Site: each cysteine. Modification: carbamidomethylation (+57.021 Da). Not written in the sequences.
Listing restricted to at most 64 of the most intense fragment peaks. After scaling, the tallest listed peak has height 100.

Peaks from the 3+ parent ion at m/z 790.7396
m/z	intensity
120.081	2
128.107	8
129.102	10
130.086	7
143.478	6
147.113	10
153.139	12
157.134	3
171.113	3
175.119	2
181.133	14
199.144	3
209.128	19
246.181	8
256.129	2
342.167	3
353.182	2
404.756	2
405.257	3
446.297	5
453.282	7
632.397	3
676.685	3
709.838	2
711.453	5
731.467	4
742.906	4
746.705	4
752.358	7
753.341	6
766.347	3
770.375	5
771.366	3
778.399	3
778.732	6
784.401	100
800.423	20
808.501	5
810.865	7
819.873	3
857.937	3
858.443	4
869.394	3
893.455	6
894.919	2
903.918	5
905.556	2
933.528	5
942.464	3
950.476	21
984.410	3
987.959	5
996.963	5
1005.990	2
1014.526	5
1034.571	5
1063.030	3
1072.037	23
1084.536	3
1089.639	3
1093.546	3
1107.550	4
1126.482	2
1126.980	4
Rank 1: (+43.01)-IADKNADDRFFTSDVSVSLVK - medium, 80%
Precursor neutral mass: 2369.197 Da
Identified fragments:
120.081,F immonium
129.102,a1
130.086,y1-NH3
147.113,y1
246.181,y2
446.297,y4
632.397,y6
676.685,y18^3
731.467,y7
742.906,y13^2
771.366,b7
800.423,y14^2
857.937,y15^2
858.443,y15^2+i
893.455,y16^2
933.528,y9
950.476,y17^2
1014.526,y18^2
1034.571,y10
1072.037,y19^2
1107.550,y20^2

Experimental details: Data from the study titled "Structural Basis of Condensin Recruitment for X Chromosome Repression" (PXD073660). The sample was obtained from Caenorhabditis elegans. Recorded for this sample: treatment: BS3 cross-linking; dose: 0.5 mM BS3; extract: in-gel trypsin digest of cross-linked bands. Proteins were digested with trypsin. Acquired on Orbitrap Ascend.